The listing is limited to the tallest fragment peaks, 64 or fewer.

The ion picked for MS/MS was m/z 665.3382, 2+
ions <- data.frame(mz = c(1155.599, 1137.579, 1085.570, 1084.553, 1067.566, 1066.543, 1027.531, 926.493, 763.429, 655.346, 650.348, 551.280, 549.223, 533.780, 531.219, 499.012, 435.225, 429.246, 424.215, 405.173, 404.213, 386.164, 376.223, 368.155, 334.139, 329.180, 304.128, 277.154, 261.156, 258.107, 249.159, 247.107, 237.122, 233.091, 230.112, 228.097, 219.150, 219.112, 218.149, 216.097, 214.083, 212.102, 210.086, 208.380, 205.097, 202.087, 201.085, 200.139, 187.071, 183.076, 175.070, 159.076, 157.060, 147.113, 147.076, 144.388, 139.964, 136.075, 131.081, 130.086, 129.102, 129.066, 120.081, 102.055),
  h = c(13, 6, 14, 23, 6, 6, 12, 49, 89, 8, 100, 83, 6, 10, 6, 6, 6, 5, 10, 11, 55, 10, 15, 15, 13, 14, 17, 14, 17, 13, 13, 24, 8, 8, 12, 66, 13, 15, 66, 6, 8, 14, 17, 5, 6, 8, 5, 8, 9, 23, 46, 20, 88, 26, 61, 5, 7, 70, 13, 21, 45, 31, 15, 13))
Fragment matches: imm. E 102.055, imm. F 120.081, y1-H2O+ 129.102, y1-NH3+ 130.086, a2+ 131.081, imm. Y 136.075, y1+ 147.113, b2+ 159.076, internal EA-H2O 183.076, internal GE 187.071, y2-H2O+ 200.139, internal EA 201.085, internal FG 205.097, internal ASG 216.097, y2+ 218.149, y2+ 13C 219.150, b3-H2O+ 228.097, internal YI-CO 249.159, internal GEA 258.107, internal YI 277.154, y3-H2O+ 329.180, internal FGE 334.139, internal YIV 376.223, b5-H2O+ 386.164, y4+ 404.213, internal FGEA 405.173, internal GTYI 435.225, y10-H2O++ 533.780, b6-H2O+ 549.223, y5+ 551.280, y6+ 650.348, y7+ 763.429, y8+ 926.493, y9+ 1027.531, y10-H2O+ 1066.543, y10+ 1084.553
Shortlist:
1) SASGTYIVFGEAK (prob. 99%)
Elemental formula: C60H92N14O20; Monoisotopic mass: 1328.6612 Da; Mass error: +0.5 ppm; Intensity explained: 67%; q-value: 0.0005; From protein: Nascent polypeptide-associated complex subunit alpha (DASC09_053080, A0AAV5QST2); Neutral mass: 1328.662 Da; Residues whose order the peaks leave open: S1-A2, G10-E11

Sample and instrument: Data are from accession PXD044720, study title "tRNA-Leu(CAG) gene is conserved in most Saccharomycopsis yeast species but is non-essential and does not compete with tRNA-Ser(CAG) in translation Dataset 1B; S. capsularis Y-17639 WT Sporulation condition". Species sampled: Saccharomycopsis capsularis. The study asks whether the conserved tRNA-Leu(CAG) gene in Saccharomycopsis yeasts contributes to translation of CUG codons as leucine, particularly in sporulation genes. This dataset holds proteomic peak lists from wild-type S. capsularis grown under sporulation conditions, used to detect the amino acid at CUG codon sites. The sample: strain: Y-17639; genotype: wild type; material: cells; medium: YM agar; time: 24 days; condition: sporulation. The digest was prepared with trypsin. Recorded on Q Exactive. Peaks come from MaxQuant's processed lists, in which most multiply charged fragments are given as 1+.